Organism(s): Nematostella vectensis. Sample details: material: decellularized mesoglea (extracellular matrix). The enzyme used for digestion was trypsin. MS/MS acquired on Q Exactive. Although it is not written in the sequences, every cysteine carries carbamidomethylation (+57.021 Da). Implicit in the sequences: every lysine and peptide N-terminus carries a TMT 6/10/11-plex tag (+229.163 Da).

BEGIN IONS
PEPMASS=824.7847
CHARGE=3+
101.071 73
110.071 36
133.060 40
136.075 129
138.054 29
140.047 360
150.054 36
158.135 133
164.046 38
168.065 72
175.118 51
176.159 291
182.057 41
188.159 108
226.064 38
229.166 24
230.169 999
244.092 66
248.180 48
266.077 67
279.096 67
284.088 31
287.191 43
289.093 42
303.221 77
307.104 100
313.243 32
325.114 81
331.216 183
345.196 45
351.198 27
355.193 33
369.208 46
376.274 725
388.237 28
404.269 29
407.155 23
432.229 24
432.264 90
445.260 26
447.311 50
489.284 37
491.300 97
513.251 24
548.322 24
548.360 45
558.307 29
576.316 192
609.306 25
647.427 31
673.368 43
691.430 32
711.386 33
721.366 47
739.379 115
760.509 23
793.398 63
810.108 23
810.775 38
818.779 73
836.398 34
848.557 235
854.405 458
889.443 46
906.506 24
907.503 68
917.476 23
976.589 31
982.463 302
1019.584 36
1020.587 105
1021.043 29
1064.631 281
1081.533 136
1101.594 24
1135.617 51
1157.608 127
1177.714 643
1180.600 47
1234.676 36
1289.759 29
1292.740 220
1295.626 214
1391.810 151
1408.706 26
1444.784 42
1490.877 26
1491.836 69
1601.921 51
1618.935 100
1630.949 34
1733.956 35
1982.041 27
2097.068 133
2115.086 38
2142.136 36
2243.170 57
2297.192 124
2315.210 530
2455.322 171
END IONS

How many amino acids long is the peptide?
16 residues.

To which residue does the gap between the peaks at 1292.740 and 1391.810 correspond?
Taking the difference yields 99.070, in agreement with valine (V), residue mass 99.068.

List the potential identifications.
TTGSYDQVVDISEKDK
Estimated probability: 99%

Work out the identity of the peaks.
101.071 imm(Q), 136.075 imm(Y), 230.169 tag ion, 244.092 internal DQ, 279.096 internal YD, 303.221 a1, 331.216 b1, 376.274 y1, 404.269 a2, 407.155 internal YDQ, 432.264 b2, 489.284 b3, 491.300 y2, 548.322 a4, 558.307 b4-H2O, 576.316 b4, 711.386 a5, 721.366 b5-H2O, 739.379 b5, 818.779 parent-H2O+++, 836.398 b6-H2O, 848.557 y3, 854.405 b6, 982.463 b7, 1021.043 y14++, 1064.631 y5, 1081.533 b8, 1177.714 y6, 1180.600 b9, 1292.740 y7, 1295.626 b10, 1391.810 y8, 1408.706 b11, 1490.877 y9, 1601.921 y10-NH3, 1618.935 y10, 1733.956 y11, 1982.041 b14, 2097.068 b15, 2142.136 y15

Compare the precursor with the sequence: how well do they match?
A theoretical m/z of 824.7861 puts the error at -1.7 ppm.

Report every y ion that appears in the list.
y1, y2, y3, y5, y6, y7, y8, y9, y10, y11, y14 and y15.

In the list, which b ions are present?
b1, b2, b3, b4, b5, b6, b7, b8, b9, b10, b11, b14 and b15.

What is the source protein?
Septin (NEMVEDRAFT_v1g239234, A7RLX3), residues 320 to 335.